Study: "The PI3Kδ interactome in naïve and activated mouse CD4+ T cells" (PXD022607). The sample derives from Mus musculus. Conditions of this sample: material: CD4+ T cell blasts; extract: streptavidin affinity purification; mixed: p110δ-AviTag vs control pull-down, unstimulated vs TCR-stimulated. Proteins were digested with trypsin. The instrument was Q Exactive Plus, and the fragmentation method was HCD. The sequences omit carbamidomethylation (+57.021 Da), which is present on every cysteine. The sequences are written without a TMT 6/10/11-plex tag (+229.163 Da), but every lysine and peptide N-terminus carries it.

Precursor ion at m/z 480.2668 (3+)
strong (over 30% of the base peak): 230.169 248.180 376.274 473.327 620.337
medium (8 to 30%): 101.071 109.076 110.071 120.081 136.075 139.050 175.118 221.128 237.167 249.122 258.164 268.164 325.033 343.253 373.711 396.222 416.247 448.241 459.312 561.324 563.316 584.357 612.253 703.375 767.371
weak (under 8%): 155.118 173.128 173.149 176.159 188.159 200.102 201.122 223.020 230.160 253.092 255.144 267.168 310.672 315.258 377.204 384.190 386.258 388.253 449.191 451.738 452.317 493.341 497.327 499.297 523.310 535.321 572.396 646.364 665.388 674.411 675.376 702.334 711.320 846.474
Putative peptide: WFGM(ox)AQPK [0.99]
Chemical formula: C62[13C]8H105N13[15N]2O15S
Matched intensity: 48%
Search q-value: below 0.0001
Species: Mus musculus
Neutral mass: 1437.779 Da
Order taken from the database: A5-Q6
Interpreted peaks:
| m/z | ion |
|---|---|
| 101.071 | imm Q |
| 120.081 | imm F |
| 230.169 | whole tag |
| 237.167 | y2++ |
| 376.274 | y1 |
| 388.253 | a1 |
| 416.247 | b1 |
| 473.327 | y2 |
| 535.321 | a2 |
| 563.316 | b2 |
| 584.357 | y3-NH3 |
| 620.337 | b3 |
| 703.375 | b4-CH4SO |
| 767.371 | b4 |